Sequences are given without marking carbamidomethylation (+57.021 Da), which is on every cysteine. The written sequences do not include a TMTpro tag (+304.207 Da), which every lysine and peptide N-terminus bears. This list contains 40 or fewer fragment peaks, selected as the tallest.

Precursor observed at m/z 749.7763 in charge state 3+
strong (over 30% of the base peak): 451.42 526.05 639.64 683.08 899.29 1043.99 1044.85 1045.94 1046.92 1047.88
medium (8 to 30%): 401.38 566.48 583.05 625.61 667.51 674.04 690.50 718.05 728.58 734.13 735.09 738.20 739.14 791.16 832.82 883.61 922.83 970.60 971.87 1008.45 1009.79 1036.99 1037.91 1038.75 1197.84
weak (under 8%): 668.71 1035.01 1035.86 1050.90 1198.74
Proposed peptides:
#1 VKVDNISESTDK [99%]
Modified residues: only the fixed ones | Elemental formula: C79[13C]21H170N18[15N]6O32 | Precursor mass error: +5.8 ppm | Share of listed intensity explained: 45% | From protein: PHD finger protein 3 (PHF3, Q92576) | Protein positions: 1525-1536 | Taxon: Homo sapiens | Residues whose order the peaks leave open: K2-D4, E8-S9
Matched peaks:
ion	m/z
y(1)	451.42
b(4)²⁺	526.05
y(2)	566.48
b(5)²⁺	583.05
b(6)²⁺	639.64
y(3)	667.51
b(7)-H2O²⁺	674.04
b(7)²⁺	683.08
b(9)²⁺	791.16
b(10)-H2O²⁺	832.82
y(5)	883.61
b(11)²⁺	899.29
y(11)²⁺	922.83
y(6)	970.60
b(4)	1050.90
y(8)	1197.84
y(8)+i	1198.74

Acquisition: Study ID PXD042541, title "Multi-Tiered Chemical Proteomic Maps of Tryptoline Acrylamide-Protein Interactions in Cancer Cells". Organism: Homo sapiens. Sample details: strain: Ramos; material: cells. The proteins had been digested by trypsin. Fragment ions were generated by CID. Fragment masses are of low resolution, good to about 0.5 m/z.